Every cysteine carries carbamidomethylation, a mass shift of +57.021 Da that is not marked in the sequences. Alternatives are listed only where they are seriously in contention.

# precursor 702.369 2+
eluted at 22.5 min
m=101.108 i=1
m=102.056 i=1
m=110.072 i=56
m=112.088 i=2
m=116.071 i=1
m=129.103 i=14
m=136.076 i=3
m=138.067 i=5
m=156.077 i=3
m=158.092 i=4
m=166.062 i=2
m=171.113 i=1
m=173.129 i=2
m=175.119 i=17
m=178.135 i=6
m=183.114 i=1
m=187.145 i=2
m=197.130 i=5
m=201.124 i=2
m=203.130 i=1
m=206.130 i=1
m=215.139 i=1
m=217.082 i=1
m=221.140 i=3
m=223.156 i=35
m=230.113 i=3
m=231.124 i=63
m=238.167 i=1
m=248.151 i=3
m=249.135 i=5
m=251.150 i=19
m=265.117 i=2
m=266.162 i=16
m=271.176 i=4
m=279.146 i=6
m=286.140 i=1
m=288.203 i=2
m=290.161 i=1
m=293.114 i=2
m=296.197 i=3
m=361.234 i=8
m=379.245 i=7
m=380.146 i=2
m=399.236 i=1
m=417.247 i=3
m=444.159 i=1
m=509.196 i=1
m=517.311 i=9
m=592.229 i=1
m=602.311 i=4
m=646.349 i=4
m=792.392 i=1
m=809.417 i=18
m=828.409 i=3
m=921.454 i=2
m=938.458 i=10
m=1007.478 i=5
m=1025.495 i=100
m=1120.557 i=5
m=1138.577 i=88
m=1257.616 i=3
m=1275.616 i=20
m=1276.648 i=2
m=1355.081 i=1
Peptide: KHISEYETQIR
Probability correct: 0.99
Modified residues: none
Molecular formula: C61H98N18O20
Theoretical neutral mass: 1402.7205 Da
Share of listed intensity explained: 74%
Bond coverage: 8 of 10
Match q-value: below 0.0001
Source protein: ABC transporter substrate-binding protein PnrA-like domain-containing protein (HMPREF9195_01189, A0AA87NRV4)
Position in protein: 323-333
Labelled peaks:
* 101.108 = a1
* 102.056 = imm(E)
* 110.072 = imm(H)
* 112.088 = imm(R-NH3)
* 136.076 = imm(Y)
* 158.092 = y1-NH3
* 173.129 = int. IS-CO
* 175.119 = y1
* 183.114 = int. IS-H2O
* 201.124 = int. IS
* 217.082 = int. SE
* 223.156 = int. HI-CO
* 230.113 = int. TQ
* 238.167 = a2
* 248.151 = b2-H2O
* 249.135 = b2-NH3
* 251.150 = int. HI
* 265.117 = int. EY-CO
* 266.162 = b2
* 271.176 = y2-NH3
* 288.203 = y2
* 293.114 = int. EY
* 361.234 = b3-H2O
* 379.245 = b3
* 380.146 = int. SEY
* 399.236 = y3-NH3
* 517.311 = y4
* 646.349 = y5
* 792.392 = y6-NH3
* 809.417 = y6
* 938.458 = y7
* 1007.478 = y8-H2O
* 1025.495 = y8
* 1120.557 = y9-H2O
* 1138.577 = y9
* 1257.616 = y10-H2O

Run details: Experimental condition: material: cell pellet. Digestion of the proteins employed trypsin. Data acquired on Q Exactive.